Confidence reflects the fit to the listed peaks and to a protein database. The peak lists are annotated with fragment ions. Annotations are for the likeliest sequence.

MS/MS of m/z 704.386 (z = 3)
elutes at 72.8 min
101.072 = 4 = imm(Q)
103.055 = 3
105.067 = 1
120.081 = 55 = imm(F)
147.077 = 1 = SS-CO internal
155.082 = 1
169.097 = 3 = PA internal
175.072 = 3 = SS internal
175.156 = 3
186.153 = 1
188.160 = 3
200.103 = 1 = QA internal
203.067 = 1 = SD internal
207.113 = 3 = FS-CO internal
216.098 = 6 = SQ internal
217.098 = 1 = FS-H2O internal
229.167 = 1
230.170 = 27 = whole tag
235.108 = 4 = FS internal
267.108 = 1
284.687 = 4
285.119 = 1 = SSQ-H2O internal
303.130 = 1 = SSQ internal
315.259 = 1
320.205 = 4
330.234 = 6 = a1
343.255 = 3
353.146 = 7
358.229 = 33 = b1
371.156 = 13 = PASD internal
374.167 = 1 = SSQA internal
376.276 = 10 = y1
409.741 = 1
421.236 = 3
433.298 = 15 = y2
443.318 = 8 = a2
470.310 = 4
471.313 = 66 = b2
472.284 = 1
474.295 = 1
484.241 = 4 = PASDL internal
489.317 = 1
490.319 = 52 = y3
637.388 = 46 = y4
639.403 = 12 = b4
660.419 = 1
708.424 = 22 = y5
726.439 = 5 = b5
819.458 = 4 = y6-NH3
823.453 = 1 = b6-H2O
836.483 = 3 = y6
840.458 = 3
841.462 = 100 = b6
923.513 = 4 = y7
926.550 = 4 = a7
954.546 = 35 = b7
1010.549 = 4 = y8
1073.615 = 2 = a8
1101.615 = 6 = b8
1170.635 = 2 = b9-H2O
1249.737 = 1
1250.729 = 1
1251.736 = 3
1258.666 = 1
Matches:
* [TMT6plex]-QIPASDLFSSQAFGGK[TMT6plex] | 99%
Modifications: a TMT 6/10/11-plex tag on the N-terminus and a TMT 6/10/11-plex tag on K16
Formula: C90[13C]8H153N21[15N]2O28
Explained intensity: 91%
Protein match: Serotransferrin (tfa, B8JL43)
Location: 274-289
Observed mass: 2110.136 Da
Residues whose order the peaks leave open: P3-A4

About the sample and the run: Organism of origin: Danio rerio. Sample details: material: liver; time: 21 days exposure. The protease here was trypsin. Measurements were performed with Q Exactive as the instrument.